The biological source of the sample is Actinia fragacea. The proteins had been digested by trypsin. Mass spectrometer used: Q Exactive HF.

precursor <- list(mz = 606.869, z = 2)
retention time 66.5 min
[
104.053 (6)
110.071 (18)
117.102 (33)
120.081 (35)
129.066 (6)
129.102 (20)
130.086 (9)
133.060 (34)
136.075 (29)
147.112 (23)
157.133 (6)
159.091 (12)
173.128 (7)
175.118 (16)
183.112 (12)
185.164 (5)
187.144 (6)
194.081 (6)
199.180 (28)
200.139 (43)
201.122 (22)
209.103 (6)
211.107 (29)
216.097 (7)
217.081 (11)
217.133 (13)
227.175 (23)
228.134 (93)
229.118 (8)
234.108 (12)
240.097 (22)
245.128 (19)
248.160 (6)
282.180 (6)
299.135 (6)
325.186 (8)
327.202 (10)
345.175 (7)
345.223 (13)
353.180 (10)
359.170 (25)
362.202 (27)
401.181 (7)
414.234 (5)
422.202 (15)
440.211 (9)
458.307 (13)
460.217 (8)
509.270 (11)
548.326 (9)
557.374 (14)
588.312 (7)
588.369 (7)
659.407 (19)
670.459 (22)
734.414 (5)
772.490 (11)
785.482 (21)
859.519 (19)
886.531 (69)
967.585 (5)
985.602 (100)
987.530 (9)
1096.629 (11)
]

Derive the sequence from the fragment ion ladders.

The precursor, m/z 606.869 with charge state 2+, has neutral mass 1211.723 Da.

Reading from the C-terminal end, the y series starts at water plus a proton (19.018):
y1 175.118: +156.100 = R
y3 345.223: +170.105 = tentatively A + V, or G + L/I, order unknown
y4 458.307: +113.084 = L/I
y5 557.374: +99.067 = V
y6 670.459: +113.085 = L/I
y7 785.482: +115.023 = D
y8 886.531: +101.049 = T
y9 985.602: +99.071 = V
Difference between MH+ and the last y ion: 227.13 = tentatively A + R, or L/I + N, or Q + V, order unknown

Beginning at a proton (1.007), read the b ions from the N-terminus:
b2 228.134: +227.127 = tentatively A + R, or L/I + N, or Q + V, order unknown
b3 327.202: +99.068 = V

Partial sequence: (227.127 Da)VTDLVL(170.105 Da)R. L = Leu or Ile.

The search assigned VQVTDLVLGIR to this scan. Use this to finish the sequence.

VQ weighs 227.127, for the gap of 227.127.
GI weighs 170.106, for the gap of 170.105.
Whole peptide: calculated 1211.724 Da, measured 1211.723.

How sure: near certain, 99%
Ion assignments:
173.128 int VT-CO
175.118 y1
183.112 int VT-H2O
200.139 a2
201.122 int VT
211.107 b2-NH3
217.081 int TD
228.134 b2
229.118 int DL
327.202 b3
345.223 y3
458.307 y4
548.326 y10-H2O 2+
557.374 y5
670.459 y6
785.482 y7
886.531 y8
967.585 y9-H2O
985.602 y9
1096.629 y10-NH3